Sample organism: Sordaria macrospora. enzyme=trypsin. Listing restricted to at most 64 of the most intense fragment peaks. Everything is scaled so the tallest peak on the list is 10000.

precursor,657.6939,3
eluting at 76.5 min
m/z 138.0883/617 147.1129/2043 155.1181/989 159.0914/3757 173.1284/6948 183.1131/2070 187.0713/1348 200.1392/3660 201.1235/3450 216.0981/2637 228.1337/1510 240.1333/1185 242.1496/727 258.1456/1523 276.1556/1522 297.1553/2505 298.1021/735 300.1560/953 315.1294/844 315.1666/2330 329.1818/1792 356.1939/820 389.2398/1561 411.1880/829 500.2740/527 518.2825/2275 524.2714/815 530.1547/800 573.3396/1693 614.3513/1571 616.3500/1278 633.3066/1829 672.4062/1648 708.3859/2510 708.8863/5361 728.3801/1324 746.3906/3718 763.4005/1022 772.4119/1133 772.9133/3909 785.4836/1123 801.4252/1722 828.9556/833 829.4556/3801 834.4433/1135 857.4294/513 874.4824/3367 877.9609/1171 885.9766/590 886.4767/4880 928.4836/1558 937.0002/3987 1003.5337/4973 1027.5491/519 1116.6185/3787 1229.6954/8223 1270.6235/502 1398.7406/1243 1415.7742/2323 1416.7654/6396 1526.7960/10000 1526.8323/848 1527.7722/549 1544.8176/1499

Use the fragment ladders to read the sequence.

The uncharged mass of the precursor at m/z 657.6939 (3+) is 1970.060 Da.

y series | from C-terminus | start H2O + H+ (19.018):
y1 147.1129: +128.0951 = K
y2 276.1556: +129.0427 = E
y3 389.2398: +113.0842 = L/I
y4 518.2825: +129.0427 = E
y5 633.3066: +115.0241 = D
y6 746.3906: +113.0840 = L/I
y7 874.4824: +128.0918 = K
y8 1003.5337: +129.0513 = E
y9 1116.6185: +113.0848 = L/I
y10 1229.6954: +113.0769 = L/I
y? 1415.7742: +186.0788 = possibly W, or A + D, or E + G (order not shown)
End of the y ladder to MH+: 555.29 = an unresolved gap

Reading the b ions from the N-terminus, with a proton (1.007) as the start:
b2 201.1235: +200.1162 = possibly L/I + S, or T + V (order not shown)
b3 315.1666: +114.0431 = N

Joining the ladders at b 315.1666 and y 1415.7742: 241.13 = possibly L/I + Q (order not shown)

Reading, N- to C-terminus: [200.1162 Da]N[241.13 Da][186.0788 Da]LLEKLDELEK (unresolved stretches are given as masses). Any L could be I.

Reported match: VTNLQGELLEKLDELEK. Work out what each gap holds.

- VT: calculated 200.116, observed 200.1162
- LQ: calculated 241.143, observed 241.13
- GE: calculated 186.064, observed 186.0788
Its calculated mass is 1970.057 Da, and the precursor gives 1970.060.

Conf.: 0.99
Assigned peaks: 147.1129 (y1), 173.1284 (a2), 183.1131 (b2-H2O), 187.0713 (GE internal), 200.1392 (NL-CO internal), 201.1235 (b2), 216.0981 (TN internal), 228.1337 (NL internal), 242.1496 (LQ internal), 258.1456 (y2-H2O), 276.1556 (y2), 297.1553 (b3-H2O), 300.1560 (GEL internal), 315.1294 (QGE internal), 315.1666 (b3), 329.1818 (TNL internal), 356.1939 (NLQ internal), 389.2398 (y3), 500.2740 (y4-H2O), 518.2825 (y4), 633.3066 (y5), 708.3859 (y12^2), 728.3801 (y6-H2O), 746.3906 (y6), 763.4005 (y13-H2O^2), 772.4119 (y13^2), 828.9556 (y14^2), 874.4824 (y7), 885.9766 (y15^2), 1003.5337 (y8), 1116.6185 (y9), 1229.6954 (y10), 1398.7406 (y12-NH3), 1415.7742 (y12), 1526.7960 (y13-NH3)